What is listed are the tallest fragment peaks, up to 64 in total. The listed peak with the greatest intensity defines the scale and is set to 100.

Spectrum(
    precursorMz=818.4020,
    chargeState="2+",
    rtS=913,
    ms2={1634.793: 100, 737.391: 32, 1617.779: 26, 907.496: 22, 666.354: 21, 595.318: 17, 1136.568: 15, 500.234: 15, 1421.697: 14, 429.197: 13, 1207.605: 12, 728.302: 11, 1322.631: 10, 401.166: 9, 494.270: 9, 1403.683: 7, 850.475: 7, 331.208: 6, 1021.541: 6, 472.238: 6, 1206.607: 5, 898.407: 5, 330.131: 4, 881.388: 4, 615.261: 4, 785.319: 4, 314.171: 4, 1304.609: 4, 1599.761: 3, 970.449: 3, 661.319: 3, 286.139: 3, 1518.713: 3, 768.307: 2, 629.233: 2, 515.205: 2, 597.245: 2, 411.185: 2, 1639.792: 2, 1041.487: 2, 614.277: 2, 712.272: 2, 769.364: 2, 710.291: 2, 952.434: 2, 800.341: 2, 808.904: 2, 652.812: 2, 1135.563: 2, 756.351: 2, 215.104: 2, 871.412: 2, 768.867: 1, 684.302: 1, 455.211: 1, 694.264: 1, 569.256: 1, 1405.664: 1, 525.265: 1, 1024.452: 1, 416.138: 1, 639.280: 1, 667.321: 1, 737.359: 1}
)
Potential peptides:
1. VDVDAN[Deamidated]NGLAATYGVR - 85%
2. VDVDANN[Deamidated]GLAATYGVR - 10%
These differ only in where the modification sits.
Chemical formula: C69H110N20O26 | Calculated monoisotopic mass: 1634.7900 Da | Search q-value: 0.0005 | Order not shown by the fragments: G14-R16
Peak annotations under the best match:
y7	737.391
y9	907.496
y6	666.354
y5	595.318
y11	1136.568
b5	500.234
y14	1421.697
b4	429.197
y12	1207.605
y13	1322.631
internal-DVDA	401.166
y4	494.270
y14-H2O	1403.683
y8	850.475
y3	331.208
y10	1021.541
a5	472.238
internal-DVD	330.131
b6	615.261
b3	314.171
y13-H2O	1304.609
b10	970.449
internal-VDA	286.139
y15-H2O	1518.713
b8-H2O	768.307
b6-H2O	597.245
b4-H2O	411.185
b11	1041.487
b7-NH3	712.272
y15++ M+1	769.364
b10-H2O	952.434
y13-H2O++	652.812
b2	215.104
y15++	768.867
b11-NH3	1024.452
internal-DAN[Deamidated]N	416.138

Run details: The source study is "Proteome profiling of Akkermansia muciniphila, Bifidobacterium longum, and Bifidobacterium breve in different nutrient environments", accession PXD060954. Sample source (organism): Akkermansia muciniphila ATCC BAA-835. Conditions of this sample: strain: ATCC BAA-835; treatment: monoculture; medium: BHI base medium; material: cell pellet; time: 24 h. Protein cleavage by trypsin. Acquired on timsTOF Pro.